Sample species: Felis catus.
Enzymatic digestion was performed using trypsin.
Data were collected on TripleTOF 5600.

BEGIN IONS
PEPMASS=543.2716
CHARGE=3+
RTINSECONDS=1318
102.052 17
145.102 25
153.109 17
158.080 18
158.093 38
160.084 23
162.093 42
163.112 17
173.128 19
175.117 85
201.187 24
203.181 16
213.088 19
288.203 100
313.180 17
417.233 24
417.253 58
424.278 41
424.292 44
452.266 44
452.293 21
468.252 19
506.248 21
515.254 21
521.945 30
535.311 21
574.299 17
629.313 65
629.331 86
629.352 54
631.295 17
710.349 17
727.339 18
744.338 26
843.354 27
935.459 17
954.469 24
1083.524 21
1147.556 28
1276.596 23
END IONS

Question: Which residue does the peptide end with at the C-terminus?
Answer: Arginine, i.e. R.

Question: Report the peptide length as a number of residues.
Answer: 10 residues long.

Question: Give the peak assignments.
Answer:
288.203,y2
629.331,y5
175.117,y1
417.253,y3
424.292,a1
158.093,y1-17
744.338,y6
506.248,y8-18^2
515.254,y8^2
213.088,internal-DP
727.339,b9^2
710.349,b3-18

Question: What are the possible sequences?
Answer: (+304.21)-FM(+15.99)ERDPDELR
Assignment confidence: 99%